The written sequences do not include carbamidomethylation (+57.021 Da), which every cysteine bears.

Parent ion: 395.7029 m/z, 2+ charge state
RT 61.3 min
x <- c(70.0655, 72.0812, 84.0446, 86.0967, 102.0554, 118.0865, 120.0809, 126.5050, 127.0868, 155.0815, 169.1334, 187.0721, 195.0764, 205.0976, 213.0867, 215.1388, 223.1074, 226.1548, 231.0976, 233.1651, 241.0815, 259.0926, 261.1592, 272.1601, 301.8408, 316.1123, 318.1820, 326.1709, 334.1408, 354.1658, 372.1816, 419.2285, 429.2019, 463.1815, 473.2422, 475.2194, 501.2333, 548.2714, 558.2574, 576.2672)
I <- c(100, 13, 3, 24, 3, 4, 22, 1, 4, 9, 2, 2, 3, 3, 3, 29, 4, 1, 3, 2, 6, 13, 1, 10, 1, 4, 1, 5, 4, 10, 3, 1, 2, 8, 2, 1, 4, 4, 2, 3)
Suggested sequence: EEIFGPV
Est. probability: 98%
Modified residues: none
Molecular formula: C37H55N7O12
Bonds covered: 5 of 6
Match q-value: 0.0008
Cleavage: one end was not made by the enzyme
Peak identities:
70.0655,P immonium
215.1388,y2
86.0967,L/I immonium
120.0809,F immonium
72.0812,V immonium
259.0926,b2
272.1601,y3
354.1658,b3-H2O
155.0815,int(GP)
241.0815,b2-H2O
118.0865,y1
127.0868,int(GP-CO)
501.2333,b4-H2O
548.2714,a5
84.0446,E-H2O immonium
231.0976,a2
102.0554,a1
205.0976,int(FG)
576.2672,b5
372.1816,b3
233.1651,int(IF-CO)
558.2574,b5-H2O
318.1820,int(IFG)
419.2285,y4
261.1592,int(IF)

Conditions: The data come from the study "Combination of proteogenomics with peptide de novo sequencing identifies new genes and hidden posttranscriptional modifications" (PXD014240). The analysed material came from Sordaria macrospora. Sample details: strain: R19027 (wild type); genotype: wild type; genome: PRJNA391581; material: mycelium; time: 7 days; medium: BMM liquid medium; method: trypsin digestion, pH 8. Proteins were proteolysed with trypsin.